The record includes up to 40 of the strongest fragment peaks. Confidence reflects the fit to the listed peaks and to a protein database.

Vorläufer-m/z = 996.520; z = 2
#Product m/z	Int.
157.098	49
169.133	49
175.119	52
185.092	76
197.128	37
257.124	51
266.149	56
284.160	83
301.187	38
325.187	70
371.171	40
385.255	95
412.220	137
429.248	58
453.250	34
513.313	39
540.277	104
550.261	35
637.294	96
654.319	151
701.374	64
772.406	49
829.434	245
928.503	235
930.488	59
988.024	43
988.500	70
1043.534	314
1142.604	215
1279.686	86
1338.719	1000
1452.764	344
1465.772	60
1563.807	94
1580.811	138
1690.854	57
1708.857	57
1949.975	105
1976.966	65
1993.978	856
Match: SPVQQNPVVDVGAGMQPLR (confident)
PTMs: none; Formula: C85H142N26O27S; Matched intensity: 71%; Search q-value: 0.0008; Taxon: Nematostella vectensis; Residues the ladder does not order: S1-P2, P7-V8, G14-M15, P17-L18
Fragment ions: 157.10 a(2), 169.13 int(PV-28), 175.12 y(1), 185.09 b(2), 197.13 int(PV), 257.12 int(QQ), 266.15 b(3)-18, 284.16 b(3), 325.19 int(PVQ), 385.26 y(3), 412.22 b(4), 513.31 y(4), 540.28 b(5), 637.29 b(6)-17, 654.32 b(6), 701.37 y(6), 772.41 y(7), 829.43 y(8), 928.50 y(9), 1043.53 y(10), 1142.60 y(11), 1338.72 y(13), 1452.76 y(14), 1563.81 y(15)-17, 1580.81 y(15), 1690.85 y(16)-18

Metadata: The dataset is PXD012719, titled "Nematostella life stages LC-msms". Sampled organism(s): Nematostella vectensis. Protein digestion was performed with trypsin. Recorded on Q Exactive. The peak lists were processed by MaxQuant, which moves fragments of known charge to their 1+ m/z.